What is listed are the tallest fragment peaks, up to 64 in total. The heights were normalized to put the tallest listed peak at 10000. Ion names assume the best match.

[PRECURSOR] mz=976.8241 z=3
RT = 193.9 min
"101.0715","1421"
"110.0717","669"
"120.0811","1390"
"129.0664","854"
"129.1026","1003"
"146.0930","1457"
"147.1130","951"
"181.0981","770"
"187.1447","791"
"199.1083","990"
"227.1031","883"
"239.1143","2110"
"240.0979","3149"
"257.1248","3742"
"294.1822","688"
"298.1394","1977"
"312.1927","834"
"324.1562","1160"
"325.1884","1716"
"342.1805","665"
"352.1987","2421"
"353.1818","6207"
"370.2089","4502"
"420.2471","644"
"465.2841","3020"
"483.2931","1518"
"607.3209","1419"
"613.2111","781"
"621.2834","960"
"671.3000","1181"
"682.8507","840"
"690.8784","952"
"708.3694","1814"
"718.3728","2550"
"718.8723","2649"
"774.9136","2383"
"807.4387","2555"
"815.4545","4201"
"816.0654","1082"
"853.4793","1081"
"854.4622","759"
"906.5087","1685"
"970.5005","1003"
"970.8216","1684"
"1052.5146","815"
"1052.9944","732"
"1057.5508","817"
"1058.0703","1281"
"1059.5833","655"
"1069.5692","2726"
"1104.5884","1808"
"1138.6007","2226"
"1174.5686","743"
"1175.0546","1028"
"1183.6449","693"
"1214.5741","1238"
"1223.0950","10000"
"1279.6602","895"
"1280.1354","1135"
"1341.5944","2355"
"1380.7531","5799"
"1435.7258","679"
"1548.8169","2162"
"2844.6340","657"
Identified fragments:
| m/z | ion |
|---|---|
| 147.1130 | y1 +K |
| 420.2471 | y4 +ATT |
| 1341.5944 | y11 |
| 671.3000 | y11++ |
| 1174.5686 | y20++ |
| 1223.0950 | y21++ +P |
| 257.1248 | b2 +QQ |
| 370.2089 | b3 +L |
| 483.2931 | b4 +L |
| 129.1026 | y1-H2O |
| 1214.5741 | y21-NH3++ |
| 239.1143 | b2-H2O |
| 240.0979 | b2-NH3 |
| 352.1987 | b3-H2O |
| 353.1818 | b3-NH3 |
| 465.2841 | b4-H2O |
| 807.4387 | b7-NH3 |
| 101.0715 | a1 |
| 970.8216 | prec-NH3+++ |
| 342.1805 | int. PPF |
| 110.0717 | immonium H |
| 120.0811 | immonium F |
Best match: QQLLPPFPSLHQSLPQNQC[+57.0215]YMATTK selected as M+1, 0.85
PTMs: carbamidomethylation on C19
Calculated mass: 2926.4470 Da
Protein: Histone-lysine N-methyltransferase EHMT1 (EHMT1, Q9H9B1)
Taxon: Homo sapiens
Residues whose order the peaks leave open: P6-L14, P15-M21, A22-T24

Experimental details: Source species: Homo sapiens. The proteins had been digested by trypsin. Peptides were fragmented with HCD.